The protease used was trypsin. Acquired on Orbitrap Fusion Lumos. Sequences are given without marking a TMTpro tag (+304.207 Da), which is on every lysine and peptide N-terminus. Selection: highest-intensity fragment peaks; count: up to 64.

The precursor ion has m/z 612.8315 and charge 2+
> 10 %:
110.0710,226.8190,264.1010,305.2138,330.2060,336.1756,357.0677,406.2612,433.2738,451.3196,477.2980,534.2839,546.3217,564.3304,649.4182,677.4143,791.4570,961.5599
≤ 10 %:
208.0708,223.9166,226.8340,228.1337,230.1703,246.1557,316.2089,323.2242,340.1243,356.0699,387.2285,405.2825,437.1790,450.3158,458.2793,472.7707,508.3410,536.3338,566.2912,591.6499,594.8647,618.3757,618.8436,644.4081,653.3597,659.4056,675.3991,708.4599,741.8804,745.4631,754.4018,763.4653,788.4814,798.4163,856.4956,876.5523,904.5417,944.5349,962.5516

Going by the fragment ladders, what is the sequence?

Precursor: m/z 612.8315; charge: 2+; neutral mass: 1223.648 Da.

b series (read from the N-terminus; start 1.007, a proton):
b1 406.2612: +405.2539 = T with the terminal +304.21
b2 477.2980: +71.0368 = A
b3 564.3304: +87.0324 = S
b4 677.4143: +113.0839 = L/I
b5 791.4570: +114.0427 = N
b6 904.5417: +113.0847 = L/I
b7 961.5599: +57.0182 = G
MH+ - H2O - last b ion: 245.09 = a gap (could be M + N, in either order)

Combined: TASLNLG[gap 245.09]. These steps give only the mass of each gap. Leu and Ile weigh the same, so both are written L.

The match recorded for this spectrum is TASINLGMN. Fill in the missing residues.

245.09: MN, 245.083 by calculation
The whole peptide comes to 1223.650 Da, against 1223.648 measured.

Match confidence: 0.99
Peak annotations:
- IN internal, 228.1337
- y2, 264.1010
- cleaved tag, 305.2138
- b1, 406.2612
- b2, 477.2980
- a3, 536.3338
- b3-H2O, 546.3217
- b3, 564.3304
- a4, 649.4182
- b4-H2O, 659.4056
- b4, 677.4143
- a5, 763.4653
- b5, 791.4570
- a6, 876.5523
- b6, 904.5417
- b7-NH3, 944.5349
- b7, 961.5599